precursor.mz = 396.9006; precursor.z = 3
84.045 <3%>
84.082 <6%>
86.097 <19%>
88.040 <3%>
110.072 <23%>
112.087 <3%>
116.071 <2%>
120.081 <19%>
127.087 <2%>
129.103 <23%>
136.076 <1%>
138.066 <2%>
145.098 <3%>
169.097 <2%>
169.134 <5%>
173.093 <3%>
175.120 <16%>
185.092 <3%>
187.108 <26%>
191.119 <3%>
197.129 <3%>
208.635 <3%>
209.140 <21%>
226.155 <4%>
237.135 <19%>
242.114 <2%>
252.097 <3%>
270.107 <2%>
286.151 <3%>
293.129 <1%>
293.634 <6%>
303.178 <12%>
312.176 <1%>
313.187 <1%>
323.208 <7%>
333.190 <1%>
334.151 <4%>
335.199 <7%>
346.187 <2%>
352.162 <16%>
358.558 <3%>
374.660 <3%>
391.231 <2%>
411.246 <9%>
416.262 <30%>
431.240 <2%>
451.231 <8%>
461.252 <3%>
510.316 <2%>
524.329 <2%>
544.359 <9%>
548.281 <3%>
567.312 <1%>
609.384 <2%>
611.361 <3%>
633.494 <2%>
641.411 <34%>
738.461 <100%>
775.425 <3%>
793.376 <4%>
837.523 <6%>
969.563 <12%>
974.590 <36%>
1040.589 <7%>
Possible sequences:
1. GPGPAAPGLPKAR (0.60)
Precursor neutral mass: 1187.680 Da
Interpreted peaks: 84.082 = K-NH3 immonium, 86.097 = L/I immonium, 112.087 = R-NH3 immonium, 127.087 = a2, 175.120 = y1, 451.231 = b6, 548.281 = b7, 641.411 = y6, 738.461 = y7

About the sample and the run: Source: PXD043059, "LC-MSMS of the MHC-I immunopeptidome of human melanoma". Sample: Homo sapiens. Conditions of this sample: extract: MHC class I immunoprecipitated peptides. Measurement was carried out with no protease digestion. The instrument in this experiment was orbitrap.